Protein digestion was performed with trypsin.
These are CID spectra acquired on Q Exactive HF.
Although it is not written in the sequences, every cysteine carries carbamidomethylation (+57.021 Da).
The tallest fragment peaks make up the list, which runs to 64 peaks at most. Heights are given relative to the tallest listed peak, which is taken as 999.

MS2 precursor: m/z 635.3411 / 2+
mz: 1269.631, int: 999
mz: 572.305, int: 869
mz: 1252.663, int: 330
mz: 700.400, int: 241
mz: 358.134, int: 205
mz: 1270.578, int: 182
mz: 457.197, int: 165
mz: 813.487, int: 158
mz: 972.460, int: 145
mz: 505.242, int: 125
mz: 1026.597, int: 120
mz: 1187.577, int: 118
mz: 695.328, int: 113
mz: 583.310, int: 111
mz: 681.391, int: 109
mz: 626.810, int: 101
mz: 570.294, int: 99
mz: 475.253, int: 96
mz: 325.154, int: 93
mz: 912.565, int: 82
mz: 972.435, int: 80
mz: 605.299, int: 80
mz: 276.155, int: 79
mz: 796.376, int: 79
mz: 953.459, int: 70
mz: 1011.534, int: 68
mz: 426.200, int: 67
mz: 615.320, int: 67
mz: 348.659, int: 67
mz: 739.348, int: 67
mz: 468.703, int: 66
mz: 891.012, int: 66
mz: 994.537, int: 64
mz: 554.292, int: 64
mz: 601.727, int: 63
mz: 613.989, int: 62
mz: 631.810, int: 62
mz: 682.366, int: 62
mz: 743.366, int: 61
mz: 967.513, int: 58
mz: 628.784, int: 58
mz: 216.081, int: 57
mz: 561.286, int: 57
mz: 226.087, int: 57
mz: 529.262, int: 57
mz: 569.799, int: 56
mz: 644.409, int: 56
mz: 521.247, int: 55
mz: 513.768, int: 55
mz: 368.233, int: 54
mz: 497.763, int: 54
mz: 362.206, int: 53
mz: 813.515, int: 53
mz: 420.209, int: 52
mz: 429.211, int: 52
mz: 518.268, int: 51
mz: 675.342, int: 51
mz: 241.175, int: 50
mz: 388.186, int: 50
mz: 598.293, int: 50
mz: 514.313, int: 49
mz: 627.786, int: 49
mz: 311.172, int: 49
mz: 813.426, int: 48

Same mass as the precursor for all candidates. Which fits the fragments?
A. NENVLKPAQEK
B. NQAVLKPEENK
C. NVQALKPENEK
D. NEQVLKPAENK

Pick A, NENVLKPAQEK.

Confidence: firm
What each peak is: y2 276.155; y4 475.253; y5 572.305; y6 700.400; y7 813.487; y8 912.565; y9 1026.597; b3 358.134; b4 457.197; b5 570.294; b9 994.537; b9++ 497.763; y5-H2O 554.292; y10-NH3++ 569.799; a4 429.211; int(PAQE) 426.200